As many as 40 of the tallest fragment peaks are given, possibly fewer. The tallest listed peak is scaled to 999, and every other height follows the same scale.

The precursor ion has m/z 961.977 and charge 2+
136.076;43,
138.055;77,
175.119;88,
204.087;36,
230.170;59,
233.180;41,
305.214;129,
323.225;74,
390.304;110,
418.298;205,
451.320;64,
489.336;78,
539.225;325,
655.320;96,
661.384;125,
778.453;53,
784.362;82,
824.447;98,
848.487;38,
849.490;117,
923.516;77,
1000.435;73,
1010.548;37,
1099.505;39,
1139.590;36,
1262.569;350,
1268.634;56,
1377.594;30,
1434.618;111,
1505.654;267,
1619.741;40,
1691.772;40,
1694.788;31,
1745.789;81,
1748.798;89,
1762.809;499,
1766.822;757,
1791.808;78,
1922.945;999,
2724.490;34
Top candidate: [TMTpro]-IAGDYVSEEVW[Dioxidation]YR
P(correct): 90%
Modifications: a TMTpro tag on the N-terminus and dioxidation on W11; Elemental formula: C81[13C]7H128N18[15N]2O28; Monoisotopic mass: 1921.9382 Da; Intensity explained: 61%; Cleavages seen: 10 of 12; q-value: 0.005
Peak annotations:
136.076;43 = immonium Y,
138.055;77 = ?,
175.119;88 = y_1,
204.087;36 = ?,
230.170;59 = ?,
233.180;41 = ?,
305.214;129 = whole tag,
323.225;74 = ?,
390.304;110 = a_1,
418.298;205 = b_1,
451.320;64 = ?,
489.336;78 = b_2,
539.225;325 = y_3-NH3,
655.320;96 = y_4,
661.384;125 = b_4,
778.453;53 = ?,
784.362;82 = y_5,
824.447;98 = b_5,
848.487;38 = ?,
849.490;117 = ?,
923.516;77 = b_6,
1000.435;73 = y_7,
1010.548;37 = b_7,
1099.505;39 = y_8,
1139.590;36 = b_8,
1262.569;350 = y_9,
1268.634;56 = b_9,
1377.594;30 = y_10,
1434.618;111 = y_11,
1505.654;267 = y_12,
1619.741;40 = ?,
1691.772;40 = ?,
1694.788;31 = ?,
1745.789;81 = ?,
1748.798;89 = ?,
1762.809;499 = ?,
1766.822;757 = ?,
1791.808;78 = ?,
1922.945;999 = parent,
2724.490;34 = ?

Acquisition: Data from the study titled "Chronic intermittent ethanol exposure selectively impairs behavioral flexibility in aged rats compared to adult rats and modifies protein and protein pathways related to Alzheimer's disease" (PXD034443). Organism(s): Rattus norvegicus. Conditions of this sample: material: hippocampus; time: aged (70 weeks old at start); tmt mix: ethanol gavage and water gavage rats; fraction: 20. Proteolysis was carried out with trypsin. Mass spectrometer: Q Exactive HF.